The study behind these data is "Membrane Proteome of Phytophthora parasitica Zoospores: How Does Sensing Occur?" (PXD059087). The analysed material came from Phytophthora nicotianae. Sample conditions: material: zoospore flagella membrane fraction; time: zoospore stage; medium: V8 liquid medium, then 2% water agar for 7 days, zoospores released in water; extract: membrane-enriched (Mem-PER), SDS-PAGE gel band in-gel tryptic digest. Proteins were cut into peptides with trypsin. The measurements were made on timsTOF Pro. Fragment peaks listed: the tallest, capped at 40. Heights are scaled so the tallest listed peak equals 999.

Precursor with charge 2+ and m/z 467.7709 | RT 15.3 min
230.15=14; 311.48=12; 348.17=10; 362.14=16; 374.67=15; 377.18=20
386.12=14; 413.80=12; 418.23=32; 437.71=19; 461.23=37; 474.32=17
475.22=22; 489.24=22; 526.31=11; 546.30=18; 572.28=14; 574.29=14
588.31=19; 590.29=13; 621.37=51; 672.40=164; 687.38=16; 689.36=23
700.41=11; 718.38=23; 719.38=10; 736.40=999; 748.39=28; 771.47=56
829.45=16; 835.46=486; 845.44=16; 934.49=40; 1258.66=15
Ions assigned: 621.37 (y5), 736.40 (y6 +D), 835.46 (y7 +V), 418.23 (y7(2+)), 574.29 (b5), 687.38 (b6 +I), 672.40 (y6-CH4SO), 718.38 (y6-H2O), 546.30 (a5), 475.22 (internal-VDM[+15.9949]L), 489.24 (internal-DM[+15.9949]LI)
Sequences that fit:
1) VVDM[+15.9949]LITK	0.99
Formula: C41H75N9O13S | Calculated monoisotopic mass: 933.5205 Da | Precursor error: +7.2 ppm | Matched intensity: 80% | Backbone bonds with an ion: 5 of 7 | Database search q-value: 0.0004 | Precursor neutral mass: 933.527 Da